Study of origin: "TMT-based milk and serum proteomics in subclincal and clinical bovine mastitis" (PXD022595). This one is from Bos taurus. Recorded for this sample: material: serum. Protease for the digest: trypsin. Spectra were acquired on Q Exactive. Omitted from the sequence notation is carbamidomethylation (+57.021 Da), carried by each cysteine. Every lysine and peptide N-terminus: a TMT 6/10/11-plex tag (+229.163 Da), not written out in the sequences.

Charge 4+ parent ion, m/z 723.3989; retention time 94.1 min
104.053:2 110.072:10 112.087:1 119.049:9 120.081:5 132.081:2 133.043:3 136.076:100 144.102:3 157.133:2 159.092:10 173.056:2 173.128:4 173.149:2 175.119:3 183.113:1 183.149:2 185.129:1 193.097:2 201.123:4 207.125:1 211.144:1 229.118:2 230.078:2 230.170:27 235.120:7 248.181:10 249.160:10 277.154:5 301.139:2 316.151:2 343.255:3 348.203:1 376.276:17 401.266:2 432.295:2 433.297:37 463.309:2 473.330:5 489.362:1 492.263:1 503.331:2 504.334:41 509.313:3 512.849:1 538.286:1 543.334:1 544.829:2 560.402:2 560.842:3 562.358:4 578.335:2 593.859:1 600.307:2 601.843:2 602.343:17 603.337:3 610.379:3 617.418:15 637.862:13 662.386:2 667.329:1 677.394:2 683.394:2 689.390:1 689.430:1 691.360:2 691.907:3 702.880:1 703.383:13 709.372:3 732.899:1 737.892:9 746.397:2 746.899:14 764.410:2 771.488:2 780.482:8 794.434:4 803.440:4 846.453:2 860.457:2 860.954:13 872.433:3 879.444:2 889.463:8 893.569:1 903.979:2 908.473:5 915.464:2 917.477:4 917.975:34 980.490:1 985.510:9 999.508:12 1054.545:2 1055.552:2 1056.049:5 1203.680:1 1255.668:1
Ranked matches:
* IMKGEADAMSLDGGYLYIAGK (very strong)
Calculated monoisotopic mass: 2889.5589 Da; Precursor mass error: +2.6 ppm; Share of listed intensity explained: 71%; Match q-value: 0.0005; Protein: Serotransferrin (TF, Q29443); Order not shown by the fragments: M2-E5
Ion assignments:
  136.076 immonium Y
  504.334 y3
  433.297 y2
  917.975 b14 2+
  230.170 tag ion
  602.343 b7 2+
  376.276 y1
  617.418 y4
  746.899 b10 2+
  860.954 b12 2+
  637.862 b8 2+
  703.383 b9 2+
  999.508 b15 2+
  249.160 internal YL-CO
  737.892 b10-H2O 2+
  780.482 y5
  889.463 b13 2+
  277.154 internal YL
  1056.049 b16 2+
  173.128 internal SL-CO
  803.440 b11 2+
  201.123 internal SL
  794.434 b11-H2O 2+
  343.255 b1
  509.313 b5 2+
  104.053 immonium M
  157.133 internal IA-CO
  229.118 internal LD
  230.078 internal DGG
  544.829 b6 2+
  316.151 internal SLD
  173.056 internal DG
  893.569 y6
  183.113 internal SL-H2O
  185.129 internal IA
  1203.680 b7